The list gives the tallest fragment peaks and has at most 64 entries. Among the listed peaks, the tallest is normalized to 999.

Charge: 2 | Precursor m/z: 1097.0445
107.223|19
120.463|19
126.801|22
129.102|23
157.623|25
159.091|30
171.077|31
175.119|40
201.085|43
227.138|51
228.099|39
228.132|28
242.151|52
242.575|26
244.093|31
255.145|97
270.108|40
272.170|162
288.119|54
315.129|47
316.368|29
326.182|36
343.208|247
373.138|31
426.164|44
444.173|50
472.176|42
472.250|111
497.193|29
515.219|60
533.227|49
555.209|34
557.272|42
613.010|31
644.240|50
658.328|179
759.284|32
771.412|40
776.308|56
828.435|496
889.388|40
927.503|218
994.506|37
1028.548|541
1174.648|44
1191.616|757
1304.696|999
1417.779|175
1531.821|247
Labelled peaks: 159.091 (imm. W), 175.119 (y1), 201.085 (int. AE), 228.132 (int. NI), 244.093 (int. EN), 255.145 (y2-NH3), 270.108 (b3-H2O), 272.170 (y2), 288.119 (b3), 315.129 (int. AEN), 326.182 (y3-NH3), 343.208 (y3), 444.173 (b5-H2O), 472.250 (y4), 658.328 (y5), 759.284 (b8-NH3), 771.412 (y6), 776.308 (b8), 828.435 (y7), 889.388 (b9), 927.503 (y8), 1028.548 (y9), 1191.616 (y10), 1304.696 (y11), 1417.779 (y12), 1531.821 (y13)
Top hit: ADTSSAENILYTVGLWEAPR (prob. 0.99)
Modified residues: none
Molecular formula: C97H149N25O33
Monoisotopic mass: 2192.0750 Da
Share of listed intensity explained: 85%
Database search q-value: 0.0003

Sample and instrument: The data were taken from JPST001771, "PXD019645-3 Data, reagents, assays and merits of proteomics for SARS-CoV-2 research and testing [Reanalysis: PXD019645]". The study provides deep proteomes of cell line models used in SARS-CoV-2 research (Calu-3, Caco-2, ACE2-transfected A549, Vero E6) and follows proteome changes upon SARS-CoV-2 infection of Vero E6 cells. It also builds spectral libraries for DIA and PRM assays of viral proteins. Experimental condition: material: cells. Digest: trypsin. For these measurements the instrument was Orbitrap Fusion Lumos.